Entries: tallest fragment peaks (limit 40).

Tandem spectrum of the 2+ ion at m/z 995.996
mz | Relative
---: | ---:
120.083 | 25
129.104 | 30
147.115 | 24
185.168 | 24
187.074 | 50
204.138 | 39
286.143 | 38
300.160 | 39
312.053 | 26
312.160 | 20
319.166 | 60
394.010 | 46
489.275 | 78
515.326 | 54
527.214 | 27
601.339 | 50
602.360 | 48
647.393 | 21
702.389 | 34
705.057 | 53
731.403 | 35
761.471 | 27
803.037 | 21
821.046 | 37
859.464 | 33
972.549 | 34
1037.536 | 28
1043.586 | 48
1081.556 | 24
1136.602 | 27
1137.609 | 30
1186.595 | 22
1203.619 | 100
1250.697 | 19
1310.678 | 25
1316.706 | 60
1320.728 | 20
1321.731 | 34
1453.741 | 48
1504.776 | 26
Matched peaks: 147.12 y1 +K; 204.14 y2 +G; 319.17 y3 +D; 489.28 y5 +GI; 602.36 y6 +L; 731.40 y7 +E; 859.46 y8 +Q; 972.55 y9 +L; 1043.59 y10 +A; 1203.62 y11 +C(cam); 1316.71 y12 +I; 1504.78 y14 +GM; 187.07 b2 +GE; 286.14 b3 +V; 129.10 y1-H2O; 1186.60 y11-NH3; 527.21 b6-NH3; 300.16 internal ELG
Suggested sequence: GEVSNGMIC(cam)ALQELGIDGK - confident, 99%
Modifications: carbamidomethylation on C9; Molecular formula: C82H139N23O30S2; Calculated mass: 1989.9500 Da; Bond coverage: 14 of 18; Protein: Phenylalanine--tRNA ligase beta subunit (pheT, A0A1D2L887); Location: 113-131

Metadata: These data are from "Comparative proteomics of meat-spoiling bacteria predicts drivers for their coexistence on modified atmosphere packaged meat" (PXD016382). Sample details: material: bacterial cells; medium: meat simulation medium; time: exponential growth phase. The protein sample was treated with trypsin for digestion. Instrument: Q Exactive HF-X; fragmentation: HCD.